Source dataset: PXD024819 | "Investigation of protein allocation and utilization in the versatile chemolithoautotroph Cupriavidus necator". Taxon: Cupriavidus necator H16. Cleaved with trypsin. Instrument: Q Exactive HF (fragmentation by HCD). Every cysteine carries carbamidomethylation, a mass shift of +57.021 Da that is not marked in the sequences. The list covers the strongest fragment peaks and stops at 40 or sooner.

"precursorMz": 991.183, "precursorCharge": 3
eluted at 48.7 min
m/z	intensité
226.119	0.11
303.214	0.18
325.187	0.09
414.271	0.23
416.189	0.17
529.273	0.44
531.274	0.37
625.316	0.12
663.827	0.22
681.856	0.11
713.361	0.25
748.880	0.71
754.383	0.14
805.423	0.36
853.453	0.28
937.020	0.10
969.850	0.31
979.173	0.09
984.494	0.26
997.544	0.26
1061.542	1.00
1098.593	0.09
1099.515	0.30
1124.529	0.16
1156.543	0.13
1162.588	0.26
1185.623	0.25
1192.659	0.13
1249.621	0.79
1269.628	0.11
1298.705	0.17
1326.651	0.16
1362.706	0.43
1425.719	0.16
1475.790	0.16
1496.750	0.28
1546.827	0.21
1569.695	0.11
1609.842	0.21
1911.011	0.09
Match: GRSDIPQVMN[Deamidated]GLGVAIISTPQGLM[Oxidation]TDRK, confident
Mods: deamidation on N10 and oxidation on M24 | Elemental formula: C125H215N37O42S2 | Monoisotopic mass: 2970.5267 Da | Matched intensity: 93% | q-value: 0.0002 | Neutral mass: 2970.527 Da
Fragment assignments: [(303.214, "y2 +RK"), (1061.542, "y9"), (531.274, "y9²⁺"), (1162.588, "y10 +T"), (1249.621, "y11 +S"), (625.316, "y11²⁺"), (1362.706, "y12 +I"), (681.856, "y12²⁺"), (1475.790, "y13 +I"), (1546.827, "y14 +A"), (937.020, "y18²⁺"), (416.189, "b4"), (529.273, "b5 +I"), (754.383, "b7 +PQ"), (853.453, "b8 +V"), (984.494, "b9 +M"), (1099.515, "b10 +N[Deamidated]"), (1156.543, "b11 +G"), (1269.628, "b12 +L"), (1326.651, "b13 +G"), (663.827, "b13²⁺"), (1425.719, "b14 +V"), (713.361, "b14²⁺"), (1496.750, "b15 +A"), (748.880, "b15²⁺"), (1609.842, "b16 +I"), (805.423, "b16²⁺"), (1911.011, "b19 +IST"), (997.544, "y9-CH4SO"), (1098.593, "y10-CH4SO"), (1185.623, "y11-CH4SO"), (1298.705, "y12-CH4SO"), (969.850, "p-CH4SO³⁺"), (226.119, "int. PQ"), (325.187, "int. PQV")]